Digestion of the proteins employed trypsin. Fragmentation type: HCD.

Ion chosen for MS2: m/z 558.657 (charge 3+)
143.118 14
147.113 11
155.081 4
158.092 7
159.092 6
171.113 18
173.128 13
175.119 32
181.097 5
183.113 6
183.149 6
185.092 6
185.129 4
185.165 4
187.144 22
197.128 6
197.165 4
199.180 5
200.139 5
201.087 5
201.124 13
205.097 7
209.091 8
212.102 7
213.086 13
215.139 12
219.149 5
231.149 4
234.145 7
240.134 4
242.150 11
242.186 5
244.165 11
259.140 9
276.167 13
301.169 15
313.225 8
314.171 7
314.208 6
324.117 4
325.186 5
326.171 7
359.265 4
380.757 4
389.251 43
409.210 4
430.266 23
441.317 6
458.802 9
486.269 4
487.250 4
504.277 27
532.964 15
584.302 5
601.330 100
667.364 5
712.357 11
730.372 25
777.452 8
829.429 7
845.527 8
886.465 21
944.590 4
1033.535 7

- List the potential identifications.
  KALKTVFGVEPDLTR
Certainty: 99%

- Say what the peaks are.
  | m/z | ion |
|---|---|
| 601.33 | y5 |
| 389.25 | y3 |
| 175.12 | y1 |
| 504.28 | y4 |
| 730.37 | y6 |
| 187.14 | int(LT-28) |
| 886.47 | y8 |
| 301.17 | y5^2 |
| 213.09 | int(PD) |
| 201.12 | int(TV) |
| 173.13 | int(TV-28) |
| 276.17 | y2 |
| 215.14 | int(LT) |
| 712.36 | y6-18 |
| 259.14 | y2-17 |
| 313.23 | b3 |
| 845.53 | b8 |
| 1033.54 | y9 |
| 205.10 | int(FG) |
| 158.09 | y1-17 |
| 326.17 | int(VEP) |
| 441.32 | b4 |
| 185.09 | int(PD-28) |
| 183.11 | b2-17 |
| 197.13 | int(LT-18) |
| 584.30 | y5-17 |
| 200.14 | b2 |
| 242.19 | int(LK) |
| 486.27 | y4-18 |
| 185.13 | int(AL) |
| 487.25 | y4-17 |
| 944.59 | b9 |

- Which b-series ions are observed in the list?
  b2, b3, b4, b8 and b9.

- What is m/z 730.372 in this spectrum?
  m/z 730.372 is due to y6, that is, the last 6 residues (EPDLTR), charge 1+.

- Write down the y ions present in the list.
  y1, y2, y3, y4, y5, y6, y8 and y9.

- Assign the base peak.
  The identity of the m/z 601.330 peak is y5: the last 5 residues (PDLTR), charge 1+.